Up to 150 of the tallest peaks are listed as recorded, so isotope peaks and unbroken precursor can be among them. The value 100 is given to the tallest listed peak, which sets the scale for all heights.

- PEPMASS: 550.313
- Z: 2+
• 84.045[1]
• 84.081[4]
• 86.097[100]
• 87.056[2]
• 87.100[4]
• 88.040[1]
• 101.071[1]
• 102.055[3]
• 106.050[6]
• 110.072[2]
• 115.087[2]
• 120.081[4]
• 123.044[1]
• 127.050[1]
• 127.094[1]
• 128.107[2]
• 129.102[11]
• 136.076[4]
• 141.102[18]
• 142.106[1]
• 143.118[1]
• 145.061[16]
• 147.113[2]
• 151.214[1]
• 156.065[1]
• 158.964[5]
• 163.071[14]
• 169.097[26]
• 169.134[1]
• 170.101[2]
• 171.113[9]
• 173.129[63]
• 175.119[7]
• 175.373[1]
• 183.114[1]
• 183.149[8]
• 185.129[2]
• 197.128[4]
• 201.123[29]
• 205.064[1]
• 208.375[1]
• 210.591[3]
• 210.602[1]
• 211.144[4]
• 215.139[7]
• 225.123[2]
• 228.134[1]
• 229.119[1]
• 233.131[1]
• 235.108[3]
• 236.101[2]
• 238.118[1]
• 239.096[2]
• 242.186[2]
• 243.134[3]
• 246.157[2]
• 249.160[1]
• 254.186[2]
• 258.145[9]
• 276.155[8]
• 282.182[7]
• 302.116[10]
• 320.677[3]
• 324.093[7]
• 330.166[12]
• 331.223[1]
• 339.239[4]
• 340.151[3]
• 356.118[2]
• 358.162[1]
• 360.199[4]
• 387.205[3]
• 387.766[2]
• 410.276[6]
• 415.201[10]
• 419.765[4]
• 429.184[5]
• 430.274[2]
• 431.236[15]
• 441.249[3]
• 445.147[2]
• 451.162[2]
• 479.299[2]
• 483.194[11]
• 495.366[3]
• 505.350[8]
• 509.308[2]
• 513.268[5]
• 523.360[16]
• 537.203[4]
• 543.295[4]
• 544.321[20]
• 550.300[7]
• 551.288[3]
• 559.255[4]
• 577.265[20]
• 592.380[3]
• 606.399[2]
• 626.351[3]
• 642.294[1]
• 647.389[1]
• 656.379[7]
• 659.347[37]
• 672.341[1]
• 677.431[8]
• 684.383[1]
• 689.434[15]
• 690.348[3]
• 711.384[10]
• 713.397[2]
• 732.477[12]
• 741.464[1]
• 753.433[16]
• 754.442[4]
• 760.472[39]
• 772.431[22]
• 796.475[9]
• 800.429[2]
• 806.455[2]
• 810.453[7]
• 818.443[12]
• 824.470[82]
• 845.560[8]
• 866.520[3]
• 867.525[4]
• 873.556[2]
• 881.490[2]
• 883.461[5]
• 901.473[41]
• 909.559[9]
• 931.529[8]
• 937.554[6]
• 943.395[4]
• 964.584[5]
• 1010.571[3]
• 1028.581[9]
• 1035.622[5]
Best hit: APIKLPGM[Oxidation]IGS (0.98)
Chemical formula: C49H86N12O14S
Intensity explained: 49%
Source protein: Uncharacterized protein (NVIE_006300, A0A060HHN4)
Observed mass: 1098.611 Da
Residues whose order the peaks leave open: P6-G7
Fragment assignments: 84.08 [immonium K-NH3], 86.10 [immonium L/I], 87.10 [immonium L/I M+1], 88.04 [y1-H2O], 106.05 [y1], 141.10 [a2], 142.11 [a2 M+1], 145.06 [y2-H2O], 163.07 [y2], 169.10 [b2], 170.10 [b2 M+1], 254.19 [a3], 258.15 [y3-H2O], 276.16 [y3], 282.18 [b3], 302.12 [internal PGM[Oxidation]], 339.24 [internal PIK], 410.28 [b4], 415.20 [internal LPGM[Oxidation]], 495.37 [a5], 505.35 [b5-H2O], 513.27 [y6-CH4SO], 523.36 [b5], 559.26 [y6-H2O], 577.27 [y6], 606.40 [internal PIKLPG], 626.35 [y7-CH4SO], 672.34 [y7-H2O], 677.43 [b7], 690.35 [y7], 754.44 [y8-CH4SO], 760.47 [b8-CH4SO], 796.48 [a8], 800.43 [y8-H2O], 806.46 [b8-H2O], 818.44 [y8], 824.47 [b8], 867.53 [y9-CH4SO], 873.56 [b9-CH4SO], 909.56 [a9], 931.53 [y9], 937.55 [b9], 964.58 [y10-CH4SO], 1010.57 [y10-H2O], 1028.58 [y10]

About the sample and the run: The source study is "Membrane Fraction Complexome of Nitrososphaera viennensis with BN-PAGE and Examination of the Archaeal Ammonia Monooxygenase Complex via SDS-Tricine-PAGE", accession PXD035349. Sample organism: Nitrososphaera viennensis EN76. The sample was digested using trypsin. Instrument: Q Exactive HF. Processing: isotope clusters collapsed and converted to charge 1; other peaks left as measured.